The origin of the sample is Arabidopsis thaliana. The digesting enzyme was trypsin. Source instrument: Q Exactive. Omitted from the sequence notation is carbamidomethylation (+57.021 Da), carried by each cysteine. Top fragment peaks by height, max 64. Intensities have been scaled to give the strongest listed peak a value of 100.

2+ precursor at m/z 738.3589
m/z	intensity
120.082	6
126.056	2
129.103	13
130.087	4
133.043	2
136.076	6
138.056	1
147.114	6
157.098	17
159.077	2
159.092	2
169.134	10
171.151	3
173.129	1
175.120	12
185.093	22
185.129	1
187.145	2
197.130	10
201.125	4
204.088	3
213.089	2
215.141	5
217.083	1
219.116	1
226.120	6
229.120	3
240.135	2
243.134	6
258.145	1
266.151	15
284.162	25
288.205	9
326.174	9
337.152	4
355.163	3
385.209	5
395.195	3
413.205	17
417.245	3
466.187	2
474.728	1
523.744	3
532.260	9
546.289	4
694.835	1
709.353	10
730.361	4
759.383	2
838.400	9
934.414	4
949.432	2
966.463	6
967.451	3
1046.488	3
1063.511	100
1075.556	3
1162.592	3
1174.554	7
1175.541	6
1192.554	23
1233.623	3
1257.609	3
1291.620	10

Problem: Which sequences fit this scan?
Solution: SPVEPQEYEELR (secure)

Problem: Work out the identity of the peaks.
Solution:
136.076 → imm. Y
157.098 → a2+
169.134 → int PV-CO
175.120 → y1+
185.093 → b2+
197.130 → int PV
201.125 → int VE-CO
215.141 → int EL-CO
226.120 → int PQ
229.120 → int VE
243.134 → int EL
266.151 → b3-H2O+
284.162 → b3+
288.205 → y2+
326.174 → int PVE
337.152 → int EPQ-H2O
355.163 → int EPQ
385.209 → a4+
395.195 → b4-H2O+
413.205 → b4+
417.245 → y3+
474.728 → y7-H2O++
523.744 → y8-NH3++
532.260 → y8++
546.289 → y4+
694.835 → y11++
709.353 → y5+
838.400 → y6+
949.432 → y7-NH3+
966.463 → y7+
1046.488 → y8-NH3+
1063.511 → y8+
1174.554 → y9-H2O+
1175.541 → y9-NH3+
1192.554 → y9+
1291.620 → y10+

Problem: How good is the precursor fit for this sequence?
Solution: Error in ppm: +6.3 (calculated m/z 738.3543).